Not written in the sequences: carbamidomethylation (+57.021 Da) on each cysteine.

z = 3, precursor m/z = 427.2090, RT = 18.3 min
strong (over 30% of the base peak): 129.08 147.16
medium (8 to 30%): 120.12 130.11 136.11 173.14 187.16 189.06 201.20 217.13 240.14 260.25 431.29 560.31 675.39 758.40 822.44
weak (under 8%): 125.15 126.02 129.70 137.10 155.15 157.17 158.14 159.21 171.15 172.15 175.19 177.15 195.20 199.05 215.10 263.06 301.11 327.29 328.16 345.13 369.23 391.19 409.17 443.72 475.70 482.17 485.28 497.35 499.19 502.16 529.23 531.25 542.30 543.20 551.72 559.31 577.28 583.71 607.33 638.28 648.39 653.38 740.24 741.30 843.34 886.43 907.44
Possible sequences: {"LSEKM(+15.99)DEGNLK": "very strong, 99%"}
Formula: C52H90N14O21S
Calculated mass: 1278.6126 Da
Share of listed intensity explained: 44%
Bonds covered: 7 of 10
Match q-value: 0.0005
From protein: Chloroplast light harvesting protein (AB1Y20_023209, A0AB34JGA7)
Position in protein: 50-60
Measured neutral mass: 1278.605 Da
Residues the ladder does not order: L1-S2, E3-K4, G8-N9
Matched peaks: y1-H2O = 129.08 | y1 = 147.16 | a2 = 173.14 | b2 = 201.20 | y2 = 260.25 | y4 = 431.29 | y5 = 560.31 | y6 = 675.39 | y7 = 822.44

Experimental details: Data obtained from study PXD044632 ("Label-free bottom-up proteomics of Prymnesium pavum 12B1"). The sample under study is from Prymnesium parvum. Experimental condition: strain: 12B1; material: lyophilized cell pellet; extract: tryptic peptides (urea/SDS lysate). The proteins were cleaved with trypsin. Precursors were fragmented using HCD; instrument: Orbitrap Fusion. Fragment m/z values are accurate only to about 0.5.